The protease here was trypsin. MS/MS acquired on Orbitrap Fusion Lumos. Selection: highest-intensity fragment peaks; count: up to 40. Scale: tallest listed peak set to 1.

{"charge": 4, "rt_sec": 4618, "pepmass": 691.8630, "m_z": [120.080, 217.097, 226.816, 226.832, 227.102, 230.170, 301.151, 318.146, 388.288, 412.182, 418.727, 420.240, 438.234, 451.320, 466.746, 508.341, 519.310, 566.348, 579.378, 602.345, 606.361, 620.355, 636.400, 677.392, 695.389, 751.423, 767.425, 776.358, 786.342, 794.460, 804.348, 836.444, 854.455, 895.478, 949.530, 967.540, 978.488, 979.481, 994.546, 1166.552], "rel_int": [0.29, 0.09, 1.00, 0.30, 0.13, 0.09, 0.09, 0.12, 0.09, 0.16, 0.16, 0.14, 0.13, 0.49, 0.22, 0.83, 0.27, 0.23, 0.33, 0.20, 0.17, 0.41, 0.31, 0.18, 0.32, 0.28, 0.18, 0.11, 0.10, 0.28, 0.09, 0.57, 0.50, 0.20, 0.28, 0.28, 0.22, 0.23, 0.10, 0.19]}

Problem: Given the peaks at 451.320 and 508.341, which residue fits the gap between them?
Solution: The residue matching the gap of 57.021 is glycine (G), residue mass 57.021.

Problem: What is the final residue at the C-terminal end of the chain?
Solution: Lysine, symbol K.

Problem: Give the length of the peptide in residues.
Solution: Its length is 22 residues.

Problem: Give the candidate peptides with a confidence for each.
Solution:
1. [TMTpro]-DVTFSLPEGQTSGFVGSN[Deamidated]GAGK[TMTpro] | 99%

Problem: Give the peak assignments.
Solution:
  120.08 Imm-F
  227.10 int(PE)
  412.18 int(PEGQ)
  420.24 b1+
  451.32 y1+
  508.34 y2+
  519.31 b2+
  579.38 y3+
  602.35 b3-H2O+
  620.36 b3+
  636.40 y4+
  751.42 y5+
  767.43 b4+
  836.44 b5-H2O+
  854.46 b5+
  895.48 y7+
  949.53 b6-H2O+
  967.54 b6+
  994.55 y8+

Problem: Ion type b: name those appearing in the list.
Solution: b1, b2, b3, b4, b5 and b6.

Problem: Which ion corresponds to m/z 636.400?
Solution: What appears at m/z 636.400 is y4+, namely the last 4 residues (GAGK), charge 1+.

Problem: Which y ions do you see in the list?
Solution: y1, y2, y3, y4, y5, y7 and y8.